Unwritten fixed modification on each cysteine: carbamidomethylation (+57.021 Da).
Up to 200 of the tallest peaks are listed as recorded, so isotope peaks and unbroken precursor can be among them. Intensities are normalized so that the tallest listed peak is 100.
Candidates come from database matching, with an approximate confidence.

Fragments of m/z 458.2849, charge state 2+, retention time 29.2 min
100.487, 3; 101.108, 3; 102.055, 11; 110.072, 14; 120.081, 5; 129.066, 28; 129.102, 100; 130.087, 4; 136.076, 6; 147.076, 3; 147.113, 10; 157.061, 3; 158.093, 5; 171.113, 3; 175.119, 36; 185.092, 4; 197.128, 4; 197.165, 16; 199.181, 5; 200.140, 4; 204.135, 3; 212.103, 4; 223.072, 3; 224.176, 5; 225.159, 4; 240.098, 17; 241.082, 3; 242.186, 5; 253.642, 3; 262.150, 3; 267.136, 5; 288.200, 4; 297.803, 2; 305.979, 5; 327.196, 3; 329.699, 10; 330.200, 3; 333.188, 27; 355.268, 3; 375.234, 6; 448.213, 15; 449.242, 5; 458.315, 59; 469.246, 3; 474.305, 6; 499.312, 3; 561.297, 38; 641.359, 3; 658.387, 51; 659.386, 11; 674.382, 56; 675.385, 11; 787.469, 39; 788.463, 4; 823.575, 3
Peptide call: KLILDSAR (confidence 0.99)
Theoretical neutral mass: 914.5549 Da | Error: +0.4 ppm | Bond coverage: 6 of 7 | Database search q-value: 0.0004 | Organism: Homo sapiens | Residues whose order the peaks leave open: S6-A7
What each peak is: y(6) (674.382), y(7) (787.469), y(5) (561.297), y(1) (175.119), y(3) (333.188), y(4) (448.213), y(6) isotope (675.385), b(2)-H2O (224.176), b(2) (242.186), y(1)-NH3 (158.093), b(2)-NH3 (225.159), b(6)-NH3 2+ (327.196), a(1) (101.108), b(3) (355.268)

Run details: The sample was prepared from Homo sapiens. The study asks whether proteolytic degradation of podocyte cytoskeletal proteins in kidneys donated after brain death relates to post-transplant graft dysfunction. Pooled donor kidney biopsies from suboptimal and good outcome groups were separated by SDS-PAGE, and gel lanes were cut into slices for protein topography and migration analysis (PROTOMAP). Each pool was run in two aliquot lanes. Sample details: run type: fraction series; material: kidney cortex biopsy, pooled; fraction: gel slice 06. Proteolysis was carried out with trypsin. Mass spectrometer: Q Exactive HF.